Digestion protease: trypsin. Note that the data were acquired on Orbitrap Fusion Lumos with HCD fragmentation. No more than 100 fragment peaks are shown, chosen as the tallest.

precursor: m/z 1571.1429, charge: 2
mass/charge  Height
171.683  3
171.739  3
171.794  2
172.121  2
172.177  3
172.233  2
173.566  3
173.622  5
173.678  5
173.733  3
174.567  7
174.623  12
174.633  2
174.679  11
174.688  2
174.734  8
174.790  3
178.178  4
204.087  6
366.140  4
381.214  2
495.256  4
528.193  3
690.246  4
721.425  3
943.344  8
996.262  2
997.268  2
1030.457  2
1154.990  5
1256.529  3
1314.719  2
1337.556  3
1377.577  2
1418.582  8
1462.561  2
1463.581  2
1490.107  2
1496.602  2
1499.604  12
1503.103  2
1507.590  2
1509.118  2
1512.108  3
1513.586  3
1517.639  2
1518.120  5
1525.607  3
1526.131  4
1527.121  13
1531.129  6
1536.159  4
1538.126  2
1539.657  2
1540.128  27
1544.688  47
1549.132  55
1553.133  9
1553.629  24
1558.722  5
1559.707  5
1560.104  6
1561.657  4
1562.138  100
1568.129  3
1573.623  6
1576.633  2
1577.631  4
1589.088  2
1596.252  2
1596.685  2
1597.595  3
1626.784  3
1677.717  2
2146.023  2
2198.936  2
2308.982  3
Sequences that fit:
* GTNDYYNDPNGNHLTESQMTDLINYAK, carrying an iron(III) ion in place of three protons (+52.911 Da) at an undetermined site (prob. 0.40)
* another sequence or form (prob. 0.60)
Labelled peaks:
- 381.214: y3
- 495.256: y4
- 721.425: y6
- 943.344: b8
- 1377.577: y23^2
- 1462.561: b13
- 1562.138: precursor-H2O^2
- 2198.936: y19